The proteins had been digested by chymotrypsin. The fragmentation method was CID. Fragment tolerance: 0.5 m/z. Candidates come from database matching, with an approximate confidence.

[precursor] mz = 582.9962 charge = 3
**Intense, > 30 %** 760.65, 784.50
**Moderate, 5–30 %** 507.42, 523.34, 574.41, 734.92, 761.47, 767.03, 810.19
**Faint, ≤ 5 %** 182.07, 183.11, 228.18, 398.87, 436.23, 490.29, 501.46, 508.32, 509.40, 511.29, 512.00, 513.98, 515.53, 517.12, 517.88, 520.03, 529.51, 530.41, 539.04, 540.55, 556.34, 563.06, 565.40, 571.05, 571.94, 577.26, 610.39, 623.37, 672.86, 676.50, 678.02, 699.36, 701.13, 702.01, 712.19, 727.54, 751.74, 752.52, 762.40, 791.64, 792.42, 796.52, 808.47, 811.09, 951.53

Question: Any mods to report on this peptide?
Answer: No, none.

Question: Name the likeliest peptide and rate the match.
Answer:
1. KVPAINVNDSVTKSKF	almost certain

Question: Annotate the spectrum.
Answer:
610.39  y5
398.87  y7^2+
760.65  y14^2+
507.42  y14^3+
810.19  y15^2+
540.55  y15^3+
228.18  b2
791.64  b15^2+
577.26  prec-H2O^3+